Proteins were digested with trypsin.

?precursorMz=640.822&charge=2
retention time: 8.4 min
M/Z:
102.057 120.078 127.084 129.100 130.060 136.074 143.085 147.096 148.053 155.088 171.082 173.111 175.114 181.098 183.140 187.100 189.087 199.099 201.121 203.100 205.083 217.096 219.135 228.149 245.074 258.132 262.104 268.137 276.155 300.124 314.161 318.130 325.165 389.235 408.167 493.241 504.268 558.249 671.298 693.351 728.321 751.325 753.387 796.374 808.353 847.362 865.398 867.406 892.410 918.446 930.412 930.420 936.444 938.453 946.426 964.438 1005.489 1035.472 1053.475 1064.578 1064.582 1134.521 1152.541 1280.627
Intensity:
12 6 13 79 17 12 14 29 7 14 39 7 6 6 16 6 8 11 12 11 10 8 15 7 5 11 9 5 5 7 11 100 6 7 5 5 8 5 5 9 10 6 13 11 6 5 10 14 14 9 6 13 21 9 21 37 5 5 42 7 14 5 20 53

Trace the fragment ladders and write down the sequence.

The precursor sits at m/z 640.822 with charge 2+, so the neutral mass is 1279.629 Da.

The y ladder begins at 19.018 (water plus a proton) and is read from the C-terminus:
y2 276.155: +257.137 = perhaps E + K, or R + T (order unknown)
y3 389.235: +113.080 = L/I
y4 504.268: +115.033 = D
y6 796.374: +292.106 = perhaps E + Y (order unknown)
y7 867.406: +71.032 = A
y8 938.453: +71.047 = A
y9 1053.475: +115.022 = D
y10 1152.541: +99.066 = V
Last y -> MH+ (whole peptide): 128.10 = K

Stepping through the b ions from the N-terminus, beginning from a proton (1.007):
b(n) 892.410: +891.403 = a gap that this step does not resolve
b(n) 1005.489: +113.079 = L/I
b(n) 1134.521: +129.032 = E
Taking water and the last b ion from MH+ leaves 128.11 = K

Sequence with mass gaps: KVDAA<292.106>DLEK. Read L as L or I.

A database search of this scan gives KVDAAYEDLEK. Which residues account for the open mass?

YE weighs 292.106, for the gap of 292.106.
The whole peptide comes to 1279.630 Da, against 1279.629 measured.

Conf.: confident
Marked peaks:
y9: 1053.475
y10: 1152.541
b8: 892.410
y7: 867.406
imm(Y): 136.074
imm(E): 102.057
y6: 796.374
y8: 938.453
y4: 504.268
y3: 389.235
b9: 1005.489
b10: 1134.521
y2: 276.155
y9-H2O: 1035.472